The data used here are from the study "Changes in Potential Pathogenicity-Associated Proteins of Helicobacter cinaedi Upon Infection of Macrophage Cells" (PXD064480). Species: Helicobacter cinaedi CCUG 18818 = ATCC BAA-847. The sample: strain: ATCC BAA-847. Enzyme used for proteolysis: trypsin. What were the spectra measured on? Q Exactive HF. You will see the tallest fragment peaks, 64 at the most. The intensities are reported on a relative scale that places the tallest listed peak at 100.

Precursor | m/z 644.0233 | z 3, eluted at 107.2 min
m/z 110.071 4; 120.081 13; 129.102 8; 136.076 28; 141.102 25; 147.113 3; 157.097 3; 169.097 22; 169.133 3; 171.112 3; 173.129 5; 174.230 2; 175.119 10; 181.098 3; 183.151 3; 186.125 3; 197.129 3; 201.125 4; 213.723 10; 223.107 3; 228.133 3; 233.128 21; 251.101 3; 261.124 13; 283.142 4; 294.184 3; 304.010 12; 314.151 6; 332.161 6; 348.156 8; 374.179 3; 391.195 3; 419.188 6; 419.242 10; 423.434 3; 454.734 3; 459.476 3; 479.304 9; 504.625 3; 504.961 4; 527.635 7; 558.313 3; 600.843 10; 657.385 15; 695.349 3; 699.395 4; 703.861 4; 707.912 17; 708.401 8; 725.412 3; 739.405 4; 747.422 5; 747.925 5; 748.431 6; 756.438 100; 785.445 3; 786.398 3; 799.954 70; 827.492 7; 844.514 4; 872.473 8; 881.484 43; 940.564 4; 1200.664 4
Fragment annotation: 756.438 is y13++, 799.954 is y14++, 881.484 is y15++, 136.076 is Y immonium, 141.102 is a2, 169.097 is b2, 233.128 is int(PY-CO), 707.912 is y12++, 657.385 is y11++, 120.081 is F immonium, 261.124 is int(PY), 175.119 is y1, 600.843 is y10++, 419.242 is y3, 479.304 is y8++, 348.156 is int(PYS), 872.473 is y15-H2O++, 827.492 is y7-NH3, 314.151 is b3-H2O, 419.188 is b4, 332.161 is b3, 748.431 is y13-NH3++ isotope, 747.925 is y13-NH3++, 844.514 is y7, 940.564 is y8-NH3, 699.395 is y12-NH3++, 171.112 is int(AV), 228.133 is int(LN), 391.195 is a4, 223.107 is int(YS-CO), 558.313 is y4-NH3, 251.101 is int(YS)
Candidate sequences: {"APYSPTLNELAVVRPFR": "firm"}
Mods: none; Molecular formula: C89H140N24O24; Calculated monoisotopic mass: 1929.0472 Da; Mass error: +0.4 ppm; From protein: Nickel transport system periplasmic component (nikA, A0AAI8QH13); Position in protein: 143-159; Protein's organism: Helicobacter cinaedi